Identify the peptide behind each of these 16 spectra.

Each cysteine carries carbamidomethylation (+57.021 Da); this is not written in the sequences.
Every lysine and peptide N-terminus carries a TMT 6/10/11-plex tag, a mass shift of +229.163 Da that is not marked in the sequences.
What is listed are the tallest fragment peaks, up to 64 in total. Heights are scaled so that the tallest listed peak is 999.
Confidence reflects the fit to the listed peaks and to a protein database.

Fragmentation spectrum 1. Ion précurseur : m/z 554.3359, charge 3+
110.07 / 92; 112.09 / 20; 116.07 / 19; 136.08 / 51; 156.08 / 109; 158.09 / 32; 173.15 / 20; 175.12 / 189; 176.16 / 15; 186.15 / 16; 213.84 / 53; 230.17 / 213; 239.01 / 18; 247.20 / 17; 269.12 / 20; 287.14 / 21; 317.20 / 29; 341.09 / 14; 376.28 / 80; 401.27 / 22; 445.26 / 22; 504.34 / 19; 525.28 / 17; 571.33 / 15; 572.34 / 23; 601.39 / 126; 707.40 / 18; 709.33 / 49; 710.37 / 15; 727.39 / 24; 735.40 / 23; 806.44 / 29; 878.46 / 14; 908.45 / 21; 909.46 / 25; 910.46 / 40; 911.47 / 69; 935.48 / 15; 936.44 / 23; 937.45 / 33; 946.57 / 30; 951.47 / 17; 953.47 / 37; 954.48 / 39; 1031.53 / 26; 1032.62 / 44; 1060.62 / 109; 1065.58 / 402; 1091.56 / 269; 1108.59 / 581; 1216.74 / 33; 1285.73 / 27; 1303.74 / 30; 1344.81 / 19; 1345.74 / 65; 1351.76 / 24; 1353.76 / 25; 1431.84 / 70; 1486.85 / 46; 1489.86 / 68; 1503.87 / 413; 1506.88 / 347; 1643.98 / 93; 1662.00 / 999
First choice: SQGSKNPQK [0.90]
Annotated peaks: {"230.17": "tag ion", "317.20": "b(1)", "376.28": "y(1)", "445.26": "b(2)", "504.34": "y(2)", "601.39": "y(3)", "946.57": "b(5)", "1032.62": "a(6)", "1060.62": "b(6)", "1216.74": "y(7)", "1285.73": "b(8)", "1344.81": "y(8)"}

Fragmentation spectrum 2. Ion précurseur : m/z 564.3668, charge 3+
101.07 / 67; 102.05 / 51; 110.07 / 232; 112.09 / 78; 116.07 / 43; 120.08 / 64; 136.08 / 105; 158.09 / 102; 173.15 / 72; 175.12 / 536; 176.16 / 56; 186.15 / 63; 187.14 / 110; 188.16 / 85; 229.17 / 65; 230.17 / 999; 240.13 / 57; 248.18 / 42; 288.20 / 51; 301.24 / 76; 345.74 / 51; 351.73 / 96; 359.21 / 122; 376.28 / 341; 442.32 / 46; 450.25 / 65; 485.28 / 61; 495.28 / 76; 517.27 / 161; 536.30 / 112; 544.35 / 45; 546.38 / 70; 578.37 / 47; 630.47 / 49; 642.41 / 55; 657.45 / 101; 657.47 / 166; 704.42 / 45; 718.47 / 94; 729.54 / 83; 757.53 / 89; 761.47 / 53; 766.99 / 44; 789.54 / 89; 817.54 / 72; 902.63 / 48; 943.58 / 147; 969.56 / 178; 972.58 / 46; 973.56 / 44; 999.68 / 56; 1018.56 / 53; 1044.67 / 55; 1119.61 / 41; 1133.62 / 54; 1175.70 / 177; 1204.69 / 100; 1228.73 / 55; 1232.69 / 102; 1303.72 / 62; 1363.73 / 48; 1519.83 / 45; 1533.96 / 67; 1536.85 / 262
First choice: MKVINTGIK [0.90]
Annotated peaks: {"230.17": "tag ion", "376.28": "y(1)", "546.38": "y(3)", "718.47": "b(2)", "761.47": "y(5)", "789.54": "a(3)", "817.54": "b(3)", "1044.67": "b(5)"}

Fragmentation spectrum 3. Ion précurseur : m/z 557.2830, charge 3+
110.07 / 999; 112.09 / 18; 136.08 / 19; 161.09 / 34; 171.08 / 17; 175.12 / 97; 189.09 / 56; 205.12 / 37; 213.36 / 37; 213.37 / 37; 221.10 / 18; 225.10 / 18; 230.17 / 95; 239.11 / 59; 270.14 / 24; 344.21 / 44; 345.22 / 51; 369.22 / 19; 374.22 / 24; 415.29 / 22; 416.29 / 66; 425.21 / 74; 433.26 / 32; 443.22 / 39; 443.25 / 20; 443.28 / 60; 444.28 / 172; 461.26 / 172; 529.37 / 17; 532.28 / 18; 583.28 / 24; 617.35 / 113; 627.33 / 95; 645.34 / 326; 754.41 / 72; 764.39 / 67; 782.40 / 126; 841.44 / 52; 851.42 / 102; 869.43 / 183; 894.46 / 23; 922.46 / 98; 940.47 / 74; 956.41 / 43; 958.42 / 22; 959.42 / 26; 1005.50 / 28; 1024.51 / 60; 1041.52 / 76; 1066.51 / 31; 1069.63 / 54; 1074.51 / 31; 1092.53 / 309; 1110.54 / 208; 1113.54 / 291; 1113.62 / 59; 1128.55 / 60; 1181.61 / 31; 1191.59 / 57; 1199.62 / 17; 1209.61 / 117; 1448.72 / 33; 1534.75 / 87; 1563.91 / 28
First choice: GSSPSHSATSVHTSV [0.99]
Annotated peaks: {"110.07": "H immonium", "161.09": "TS-CO internal", "171.08": "TS-H2O internal", "189.09": "TS internal", "205.12": "y(2)", "221.10": "HT-H2O internal", "225.10": "SH internal", "230.17": "tag ion", "239.11": "HT internal", "374.22": "b(2)", "425.21": "y(4)-H2O", "433.26": "a(3)", "443.22": "y(4)", "443.25": "b(3)-H2O", "461.26": "b(3)", "617.35": "a(5)", "627.33": "b(5)-H2O", "645.34": "b(5)", "754.41": "a(6)", "764.39": "b(6)-H2O", "782.40": "b(6)", "841.44": "a(7)", "851.42": "b(7)-H2O", "869.43": "b(7)", "922.46": "b(8)-H2O", "940.47": "b(8)", "1041.52": "b(9)", "1110.54": "b(10)-H2O", "1128.55": "b(10)", "1534.75": "b(14)-H2O"}

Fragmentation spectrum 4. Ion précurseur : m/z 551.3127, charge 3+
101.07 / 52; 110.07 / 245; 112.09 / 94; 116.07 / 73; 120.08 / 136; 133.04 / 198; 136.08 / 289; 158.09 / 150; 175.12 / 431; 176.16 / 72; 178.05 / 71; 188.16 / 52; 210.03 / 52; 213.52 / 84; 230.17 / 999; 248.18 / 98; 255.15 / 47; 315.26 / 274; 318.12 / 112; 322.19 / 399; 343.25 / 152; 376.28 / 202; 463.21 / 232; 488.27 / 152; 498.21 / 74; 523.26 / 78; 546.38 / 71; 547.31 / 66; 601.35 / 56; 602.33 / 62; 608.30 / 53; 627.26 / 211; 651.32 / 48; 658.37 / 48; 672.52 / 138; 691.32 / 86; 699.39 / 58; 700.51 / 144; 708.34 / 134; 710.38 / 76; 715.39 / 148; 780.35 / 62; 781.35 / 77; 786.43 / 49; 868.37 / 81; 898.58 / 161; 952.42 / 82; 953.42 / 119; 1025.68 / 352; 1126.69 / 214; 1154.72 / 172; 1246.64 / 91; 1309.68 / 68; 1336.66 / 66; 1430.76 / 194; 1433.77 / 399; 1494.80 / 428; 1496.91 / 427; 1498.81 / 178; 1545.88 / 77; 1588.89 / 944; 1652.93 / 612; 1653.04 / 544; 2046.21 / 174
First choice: LKPIDEYCR [0.99]
Annotated peaks: {"112.09": "R-NH3 immonium", "133.04": "C(cam) immonium", "136.08": "Y immonium", "158.09": "y(1)-NH3", "175.12": "y(1)", "230.17": "tag ion", "315.26": "a(1)", "318.12": "y(2)-NH3", "343.25": "b(1)", "498.21": "y(3)", "627.26": "y(4)", "672.52": "a(2)", "700.51": "b(2)", "952.42": "y(7)", "1025.68": "b(5)", "1154.72": "b(6)", "1309.68": "y(8)"}

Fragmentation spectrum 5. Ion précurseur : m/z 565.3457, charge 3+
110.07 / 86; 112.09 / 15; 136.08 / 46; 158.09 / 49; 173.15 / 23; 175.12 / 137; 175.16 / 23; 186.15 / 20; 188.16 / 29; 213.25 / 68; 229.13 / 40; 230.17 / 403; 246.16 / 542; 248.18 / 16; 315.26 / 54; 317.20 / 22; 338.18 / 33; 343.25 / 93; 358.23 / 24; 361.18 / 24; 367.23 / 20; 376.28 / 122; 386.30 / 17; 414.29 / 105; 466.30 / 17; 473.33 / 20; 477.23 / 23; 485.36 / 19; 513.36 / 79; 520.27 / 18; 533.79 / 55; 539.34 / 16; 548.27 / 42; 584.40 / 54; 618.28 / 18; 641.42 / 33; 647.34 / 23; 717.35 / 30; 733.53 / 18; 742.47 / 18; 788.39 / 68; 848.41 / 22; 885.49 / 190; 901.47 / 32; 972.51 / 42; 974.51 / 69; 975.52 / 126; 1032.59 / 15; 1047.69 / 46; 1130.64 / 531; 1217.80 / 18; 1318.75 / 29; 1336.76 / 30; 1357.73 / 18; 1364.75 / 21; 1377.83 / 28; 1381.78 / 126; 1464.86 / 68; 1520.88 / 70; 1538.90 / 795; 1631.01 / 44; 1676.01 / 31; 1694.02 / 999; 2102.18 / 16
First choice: SCAVSNLKK [0.90]
Annotated peaks: {"230.17": "tag ion", "317.20": "b(1)", "376.28": "y(1)", "477.23": "b(2)", "520.27": "a(3)", "548.27": "b(3)", "647.34": "b(4)", "733.53": "y(2)", "848.41": "b(6)", "1047.69": "y(5)", "1217.80": "y(7)", "1318.75": "b(8)", "1377.83": "y(8)", "1694.02": "prec"}

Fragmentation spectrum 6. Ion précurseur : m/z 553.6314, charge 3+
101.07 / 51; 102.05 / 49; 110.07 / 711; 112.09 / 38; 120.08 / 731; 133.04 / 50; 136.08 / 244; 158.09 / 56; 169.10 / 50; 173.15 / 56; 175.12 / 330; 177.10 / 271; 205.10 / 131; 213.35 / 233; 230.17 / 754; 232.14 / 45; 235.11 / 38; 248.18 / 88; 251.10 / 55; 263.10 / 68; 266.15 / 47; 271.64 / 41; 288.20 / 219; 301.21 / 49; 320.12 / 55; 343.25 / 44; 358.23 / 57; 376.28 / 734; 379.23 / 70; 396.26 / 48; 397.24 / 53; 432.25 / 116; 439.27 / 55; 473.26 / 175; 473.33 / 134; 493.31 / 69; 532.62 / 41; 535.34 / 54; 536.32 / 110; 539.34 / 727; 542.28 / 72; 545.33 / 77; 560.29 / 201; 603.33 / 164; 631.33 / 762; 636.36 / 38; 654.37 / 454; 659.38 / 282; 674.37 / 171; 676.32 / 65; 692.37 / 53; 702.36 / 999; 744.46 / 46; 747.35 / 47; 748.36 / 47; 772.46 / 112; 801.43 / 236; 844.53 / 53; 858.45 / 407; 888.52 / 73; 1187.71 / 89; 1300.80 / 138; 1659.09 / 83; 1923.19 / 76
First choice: QDSAAVGFDYK [0.99]
Annotated peaks: {"101.07": "Q immonium", "120.08": "F immonium", "136.08": "Y immonium", "177.10": "GF-CO internal", "205.10": "GF internal", "230.17": "tag ion", "235.11": "FD-CO internal", "263.10": "FD internal", "320.12": "GFD internal", "358.23": "b(1)", "376.28": "y(1)", "473.26": "b(2)", "539.34": "y(2)", "542.28": "b(3)-H2O", "560.29": "b(3)", "603.33": "a(4)", "631.33": "b(4)", "636.36": "y(3)-H2O", "654.37": "y(3)", "674.37": "a(5)", "702.36": "b(5)", "801.43": "b(6)", "858.45": "b(7)"}

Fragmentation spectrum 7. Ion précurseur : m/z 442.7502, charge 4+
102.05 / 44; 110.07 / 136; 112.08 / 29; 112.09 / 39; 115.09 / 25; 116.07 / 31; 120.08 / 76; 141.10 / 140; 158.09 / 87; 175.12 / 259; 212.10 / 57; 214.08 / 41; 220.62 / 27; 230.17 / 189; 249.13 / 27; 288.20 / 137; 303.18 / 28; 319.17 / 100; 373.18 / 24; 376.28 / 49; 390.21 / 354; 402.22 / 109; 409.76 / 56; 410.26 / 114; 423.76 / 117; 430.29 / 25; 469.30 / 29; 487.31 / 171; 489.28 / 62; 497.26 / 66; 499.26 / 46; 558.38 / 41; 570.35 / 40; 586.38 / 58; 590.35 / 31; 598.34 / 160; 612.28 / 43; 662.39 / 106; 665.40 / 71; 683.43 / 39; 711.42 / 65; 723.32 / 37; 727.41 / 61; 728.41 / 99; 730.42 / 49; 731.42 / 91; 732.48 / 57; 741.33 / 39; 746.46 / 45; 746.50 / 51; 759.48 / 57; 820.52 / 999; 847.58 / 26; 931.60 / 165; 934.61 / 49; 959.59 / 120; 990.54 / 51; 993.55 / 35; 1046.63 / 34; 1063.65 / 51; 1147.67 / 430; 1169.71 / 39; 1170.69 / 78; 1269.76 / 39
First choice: GNKSISM[Oxidation]SVAGSR [0.90]
Annotated peaks: {"112.09": "R-NH3 immonium", "158.09": "y(1)-NH3", "175.12": "y(1)", "230.17": "tag ion", "319.17": "y(3)", "373.18": "y(4)-NH3", "390.21": "y(4)", "489.28": "y(5)"}

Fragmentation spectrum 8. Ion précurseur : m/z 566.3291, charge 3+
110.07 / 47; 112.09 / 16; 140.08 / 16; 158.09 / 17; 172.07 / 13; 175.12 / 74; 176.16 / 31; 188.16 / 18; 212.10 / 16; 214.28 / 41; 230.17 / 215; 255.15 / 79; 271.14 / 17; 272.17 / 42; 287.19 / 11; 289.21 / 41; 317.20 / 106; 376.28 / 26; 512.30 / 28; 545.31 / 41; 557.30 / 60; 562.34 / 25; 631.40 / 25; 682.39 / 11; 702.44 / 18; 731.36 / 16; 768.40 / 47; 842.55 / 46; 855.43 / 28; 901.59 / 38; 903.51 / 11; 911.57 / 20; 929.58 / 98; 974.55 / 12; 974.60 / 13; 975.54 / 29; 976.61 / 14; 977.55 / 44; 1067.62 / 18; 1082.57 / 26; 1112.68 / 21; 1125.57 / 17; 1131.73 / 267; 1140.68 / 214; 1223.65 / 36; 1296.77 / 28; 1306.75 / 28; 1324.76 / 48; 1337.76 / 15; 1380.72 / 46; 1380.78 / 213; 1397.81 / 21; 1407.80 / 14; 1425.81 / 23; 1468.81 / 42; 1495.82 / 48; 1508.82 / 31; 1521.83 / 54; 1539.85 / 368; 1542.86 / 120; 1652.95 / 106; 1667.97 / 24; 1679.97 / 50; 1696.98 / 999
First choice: SPAKSPNPSTPR [0.99]
Annotated peaks: {"112.09": "R-NH3 immonium", "158.09": "y(1)-NH3", "175.12": "y(1)", "230.17": "tag ion", "255.15": "y(2)-NH3", "272.17": "y(2)", "289.21": "a(1)", "317.20": "b(1)", "557.30": "y(5)", "768.40": "y(7)", "842.55": "b(4)", "855.43": "y(8)", "901.59": "a(5)", "911.57": "b(5)-H2O", "929.58": "b(5)", "1112.68": "a(7)", "1140.68": "b(7)", "1296.77": "a(9)", "1306.75": "b(9)-H2O", "1324.76": "b(9)", "1380.78": "y(11)", "1397.81": "a(10)", "1407.80": "b(10)-H2O", "1425.81": "b(10)", "1696.98": "prec"}

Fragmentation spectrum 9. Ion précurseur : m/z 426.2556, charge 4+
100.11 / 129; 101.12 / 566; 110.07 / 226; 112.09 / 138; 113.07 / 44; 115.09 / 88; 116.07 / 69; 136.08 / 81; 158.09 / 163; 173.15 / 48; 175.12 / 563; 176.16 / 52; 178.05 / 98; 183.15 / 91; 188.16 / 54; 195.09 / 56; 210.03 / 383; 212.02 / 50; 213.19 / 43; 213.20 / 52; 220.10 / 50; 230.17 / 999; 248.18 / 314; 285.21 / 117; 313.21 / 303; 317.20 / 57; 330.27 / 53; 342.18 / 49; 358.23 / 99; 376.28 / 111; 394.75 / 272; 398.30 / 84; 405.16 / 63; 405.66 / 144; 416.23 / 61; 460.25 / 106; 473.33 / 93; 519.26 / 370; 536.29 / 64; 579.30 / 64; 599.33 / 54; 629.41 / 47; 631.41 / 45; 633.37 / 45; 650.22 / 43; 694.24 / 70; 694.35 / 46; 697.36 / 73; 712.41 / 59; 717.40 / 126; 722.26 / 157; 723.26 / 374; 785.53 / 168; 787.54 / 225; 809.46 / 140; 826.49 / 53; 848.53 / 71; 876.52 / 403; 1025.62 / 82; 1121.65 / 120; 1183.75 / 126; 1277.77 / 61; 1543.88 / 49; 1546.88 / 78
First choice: SSDKPIRTPSR [0.99]
Annotated peaks: {"112.09": "R-NH3 immonium", "158.09": "y(1)-NH3", "175.12": "y(1)", "230.17": "tag ion", "317.20": "b(1)", "342.18": "y(3)-NH3", "460.25": "y(4)", "519.26": "b(3)", "599.33": "y(5)-NH3", "712.41": "y(6)-NH3", "809.46": "y(7)-NH3", "826.49": "y(7)", "848.53": "a(4)", "876.52": "b(4)", "1183.75": "y(8)"}

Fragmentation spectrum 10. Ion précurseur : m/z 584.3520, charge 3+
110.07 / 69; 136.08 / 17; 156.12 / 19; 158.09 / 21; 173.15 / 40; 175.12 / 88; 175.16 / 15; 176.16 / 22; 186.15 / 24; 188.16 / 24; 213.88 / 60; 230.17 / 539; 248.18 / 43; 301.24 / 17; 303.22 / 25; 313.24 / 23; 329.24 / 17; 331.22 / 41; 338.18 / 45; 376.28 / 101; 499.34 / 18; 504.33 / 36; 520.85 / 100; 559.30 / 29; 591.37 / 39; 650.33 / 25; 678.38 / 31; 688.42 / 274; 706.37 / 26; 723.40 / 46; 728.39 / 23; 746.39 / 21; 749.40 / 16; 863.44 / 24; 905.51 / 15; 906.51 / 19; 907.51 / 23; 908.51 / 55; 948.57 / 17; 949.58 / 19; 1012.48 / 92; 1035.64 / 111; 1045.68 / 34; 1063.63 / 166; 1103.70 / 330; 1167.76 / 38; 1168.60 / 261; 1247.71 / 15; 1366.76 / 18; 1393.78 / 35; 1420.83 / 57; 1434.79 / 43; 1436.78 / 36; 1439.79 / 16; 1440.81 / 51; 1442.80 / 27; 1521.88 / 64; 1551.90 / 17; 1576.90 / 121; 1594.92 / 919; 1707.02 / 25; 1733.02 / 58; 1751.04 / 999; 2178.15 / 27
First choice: TGGNFKPSQK [0.90]
Annotated peaks: {"230.17": "tag ion", "303.22": "a(1)", "331.22": "b(1)", "376.28": "y(1)", "504.33": "y(2)", "559.30": "b(4)", "591.37": "y(3)", "678.38": "a(5)", "688.42": "y(4)", "706.37": "b(5)", "1035.64": "a(6)", "1045.68": "y(5)", "1063.63": "b(6)", "1247.71": "b(8)", "1420.83": "y(9)", "1751.04": "prec"}

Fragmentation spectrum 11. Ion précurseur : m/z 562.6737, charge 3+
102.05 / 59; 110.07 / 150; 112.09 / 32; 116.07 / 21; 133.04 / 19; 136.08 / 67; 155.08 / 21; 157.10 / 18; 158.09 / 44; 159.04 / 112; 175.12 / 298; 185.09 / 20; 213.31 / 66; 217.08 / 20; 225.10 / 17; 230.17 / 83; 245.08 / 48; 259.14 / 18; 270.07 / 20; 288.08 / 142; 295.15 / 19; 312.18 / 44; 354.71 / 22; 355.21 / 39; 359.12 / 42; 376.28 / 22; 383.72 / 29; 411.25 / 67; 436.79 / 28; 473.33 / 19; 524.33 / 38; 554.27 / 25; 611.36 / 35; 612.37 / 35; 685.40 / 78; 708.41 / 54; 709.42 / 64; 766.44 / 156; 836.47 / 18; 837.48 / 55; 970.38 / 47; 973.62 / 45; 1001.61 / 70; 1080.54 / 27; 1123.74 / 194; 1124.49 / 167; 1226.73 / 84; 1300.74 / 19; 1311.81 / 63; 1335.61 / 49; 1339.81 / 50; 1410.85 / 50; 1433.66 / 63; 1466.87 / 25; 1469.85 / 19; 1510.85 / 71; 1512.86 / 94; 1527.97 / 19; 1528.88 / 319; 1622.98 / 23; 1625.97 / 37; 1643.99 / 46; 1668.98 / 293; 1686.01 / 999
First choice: RKEEPAGLATR [0.90]
Annotated peaks: {"102.05": "E immonium", "112.09": "R-NH3 immonium", "158.09": "y(1)-NH3", "175.12": "y(1)", "230.17": "tag ion", "259.14": "y(2)-NH3", "436.79": "b(3)^2", "685.40": "y(7)", "973.62": "a(4)", "1001.61": "b(4)", "1226.73": "b(7)", "1300.74": "y(10)", "1311.81": "a(8)", "1339.81": "b(8)", "1410.85": "b(9)", "1686.01": "prec"}

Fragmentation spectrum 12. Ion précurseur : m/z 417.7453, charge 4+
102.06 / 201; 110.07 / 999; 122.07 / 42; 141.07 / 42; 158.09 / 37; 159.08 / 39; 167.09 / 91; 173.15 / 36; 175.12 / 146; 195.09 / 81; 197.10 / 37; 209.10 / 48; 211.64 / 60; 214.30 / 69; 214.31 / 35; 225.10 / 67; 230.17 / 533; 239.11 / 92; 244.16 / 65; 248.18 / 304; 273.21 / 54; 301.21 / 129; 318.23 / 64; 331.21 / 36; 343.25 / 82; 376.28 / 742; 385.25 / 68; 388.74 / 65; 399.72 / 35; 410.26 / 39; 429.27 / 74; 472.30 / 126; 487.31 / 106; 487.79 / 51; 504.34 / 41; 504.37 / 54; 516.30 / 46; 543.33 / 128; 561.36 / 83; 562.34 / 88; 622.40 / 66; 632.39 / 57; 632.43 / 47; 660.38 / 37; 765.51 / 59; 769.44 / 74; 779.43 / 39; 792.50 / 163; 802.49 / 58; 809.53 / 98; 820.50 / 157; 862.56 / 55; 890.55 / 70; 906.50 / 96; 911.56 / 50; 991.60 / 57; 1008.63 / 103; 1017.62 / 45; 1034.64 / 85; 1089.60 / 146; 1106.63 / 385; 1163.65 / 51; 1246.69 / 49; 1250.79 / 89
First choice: RPRPTPGDGEK [0.90]
Annotated peaks: {"102.06": "E immonium", "230.17": "tag ion", "244.16": "y(2)-H2O^2", "331.21": "b(7)^3", "376.28": "y(1)", "410.26": "b(5)-H2O^2", "487.31": "y(2)-H2O", "487.79": "b(7)-NH3^2", "562.34": "y(3)", "622.40": "b(3)-NH3", "820.50": "b(5)-NH3", "991.60": "b(7)", "1089.60": "b(8)-NH3", "1106.63": "b(8)", "1163.65": "b(9)"}

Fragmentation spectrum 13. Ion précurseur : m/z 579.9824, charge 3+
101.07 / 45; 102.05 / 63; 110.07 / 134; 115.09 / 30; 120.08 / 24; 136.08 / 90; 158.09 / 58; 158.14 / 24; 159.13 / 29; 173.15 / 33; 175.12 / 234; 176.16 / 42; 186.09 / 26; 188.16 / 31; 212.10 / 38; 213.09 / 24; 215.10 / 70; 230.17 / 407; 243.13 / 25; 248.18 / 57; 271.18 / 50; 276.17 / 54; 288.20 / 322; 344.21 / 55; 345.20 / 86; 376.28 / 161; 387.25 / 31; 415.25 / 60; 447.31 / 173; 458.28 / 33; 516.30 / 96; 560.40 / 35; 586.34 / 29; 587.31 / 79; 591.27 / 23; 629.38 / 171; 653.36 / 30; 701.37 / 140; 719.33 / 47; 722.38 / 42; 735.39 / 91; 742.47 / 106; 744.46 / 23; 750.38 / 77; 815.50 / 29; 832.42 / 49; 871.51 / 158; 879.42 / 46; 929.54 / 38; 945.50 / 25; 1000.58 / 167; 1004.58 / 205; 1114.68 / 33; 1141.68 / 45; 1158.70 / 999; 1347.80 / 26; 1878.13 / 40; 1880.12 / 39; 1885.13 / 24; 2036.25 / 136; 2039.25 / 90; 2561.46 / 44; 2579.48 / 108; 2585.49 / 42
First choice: WGGGYEGQNLAK [0.90]
Annotated peaks: {"101.07": "Q immonium", "102.05": "E immonium", "136.08": "Y immonium", "230.17": "tag ion", "376.28": "y(1)", "447.31": "y(2)", "560.40": "y(3)", "587.31": "b(4)", "722.38": "a(5)", "750.38": "b(5)", "879.42": "b(6)"}

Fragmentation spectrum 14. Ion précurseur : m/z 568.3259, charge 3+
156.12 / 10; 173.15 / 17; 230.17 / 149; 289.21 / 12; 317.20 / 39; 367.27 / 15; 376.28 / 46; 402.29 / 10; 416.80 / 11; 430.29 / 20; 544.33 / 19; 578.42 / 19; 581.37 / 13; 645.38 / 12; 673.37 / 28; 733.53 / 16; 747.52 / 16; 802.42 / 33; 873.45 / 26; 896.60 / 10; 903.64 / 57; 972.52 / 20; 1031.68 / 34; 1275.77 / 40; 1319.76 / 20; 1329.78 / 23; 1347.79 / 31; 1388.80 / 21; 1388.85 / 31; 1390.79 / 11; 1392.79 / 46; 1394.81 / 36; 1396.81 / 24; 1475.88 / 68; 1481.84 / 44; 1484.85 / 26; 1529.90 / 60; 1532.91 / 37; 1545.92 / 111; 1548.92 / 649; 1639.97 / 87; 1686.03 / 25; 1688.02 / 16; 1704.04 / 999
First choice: MTTEDYKK [0.90]
Annotated peaks: {"230.17": "tag ion", "367.27": "y(2)^2", "376.28": "y(1)", "733.53": "y(2)", "896.60": "y(3)"}

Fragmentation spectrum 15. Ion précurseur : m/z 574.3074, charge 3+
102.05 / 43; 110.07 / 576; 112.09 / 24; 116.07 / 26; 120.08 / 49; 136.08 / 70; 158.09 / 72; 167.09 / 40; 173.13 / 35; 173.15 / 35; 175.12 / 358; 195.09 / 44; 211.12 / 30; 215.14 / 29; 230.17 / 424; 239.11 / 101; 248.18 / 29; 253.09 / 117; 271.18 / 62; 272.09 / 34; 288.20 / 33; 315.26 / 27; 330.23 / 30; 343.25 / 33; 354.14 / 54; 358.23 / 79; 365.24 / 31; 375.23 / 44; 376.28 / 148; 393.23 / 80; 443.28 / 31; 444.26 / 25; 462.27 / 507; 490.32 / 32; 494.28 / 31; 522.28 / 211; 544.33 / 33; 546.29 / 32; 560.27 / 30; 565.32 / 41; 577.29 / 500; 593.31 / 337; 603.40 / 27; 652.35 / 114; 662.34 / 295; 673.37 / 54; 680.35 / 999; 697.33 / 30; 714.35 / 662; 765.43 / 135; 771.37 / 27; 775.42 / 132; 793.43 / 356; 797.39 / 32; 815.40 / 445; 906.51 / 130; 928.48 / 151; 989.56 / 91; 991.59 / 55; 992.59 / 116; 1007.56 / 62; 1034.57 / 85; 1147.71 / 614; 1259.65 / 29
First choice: YEASILTHDSSIR [0.99]
Annotated peaks: {"102.05": "E immonium", "110.07": "H immonium", "112.09": "R-NH3 immonium", "136.08": "Y immonium", "158.09": "y(1)-NH3", "175.12": "y(1)", "211.12": "TH-CO internal", "215.14": "LT internal", "230.17": "tag ion", "239.11": "TH internal", "253.09": "HD internal", "271.18": "y(2)-NH3", "288.20": "y(2)", "354.14": "THD internal", "365.24": "a(1)", "375.23": "y(3)", "393.23": "b(1)", "444.26": "y(4)-H2O", "462.27": "y(4)", "494.28": "a(2)", "522.28": "b(2)", "560.27": "y(5)-NH3", "565.32": "a(3)", "577.29": "y(5)", "593.31": "b(3)", "652.35": "a(4)", "662.34": "b(4)-H2O", "680.35": "b(4)", "697.33": "y(6)-NH3", "714.35": "y(6)", "765.43": "a(5)", "775.42": "b(5)-H2O", "793.43": "b(5)", "797.39": "y(7)-H2O", "815.40": "y(7)", "906.51": "b(6)", "928.48": "y(8)", "989.56": "b(7)-H2O", "1007.56": "b(7)", "1259.65": "b(9)"}

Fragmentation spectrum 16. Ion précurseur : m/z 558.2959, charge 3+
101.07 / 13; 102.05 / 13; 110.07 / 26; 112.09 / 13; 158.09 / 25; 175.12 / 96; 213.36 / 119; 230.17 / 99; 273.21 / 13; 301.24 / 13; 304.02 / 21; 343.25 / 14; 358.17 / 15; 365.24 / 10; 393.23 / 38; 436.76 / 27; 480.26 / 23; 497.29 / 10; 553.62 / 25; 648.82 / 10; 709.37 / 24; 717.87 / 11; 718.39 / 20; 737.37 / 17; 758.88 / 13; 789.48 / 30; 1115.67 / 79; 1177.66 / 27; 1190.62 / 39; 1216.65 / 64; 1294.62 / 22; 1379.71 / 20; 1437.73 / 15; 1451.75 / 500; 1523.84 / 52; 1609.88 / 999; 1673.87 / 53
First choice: YSQEM[Oxidation]KQER [0.90]
Annotated peaks: {"101.07": "Q immonium", "102.05": "E immonium", "112.09": "R-NH3 immonium", "158.09": "y(1)-NH3", "175.12": "y(1)", "230.17": "tag ion", "365.24": "a(1)", "393.23": "b(1)", "480.26": "b(2)", "709.37": "a(4)", "737.37": "b(4)", "789.48": "y(4)", "1177.66": "b(6)-CH4SO", "1216.65": "y(8)-CH4SO"}

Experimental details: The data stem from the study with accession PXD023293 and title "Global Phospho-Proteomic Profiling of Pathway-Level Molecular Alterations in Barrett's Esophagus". organism=Homo sapiens. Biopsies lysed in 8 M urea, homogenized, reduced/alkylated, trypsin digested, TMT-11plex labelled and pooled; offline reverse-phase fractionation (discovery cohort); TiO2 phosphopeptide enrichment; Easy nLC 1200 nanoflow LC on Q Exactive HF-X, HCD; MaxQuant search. The peptides come from proteins digested with trypsin. Recorded on Q Exactive HF-X. The peak lists were processed by MaxQuant, which moves fragments of known charge to their 1+ m/z.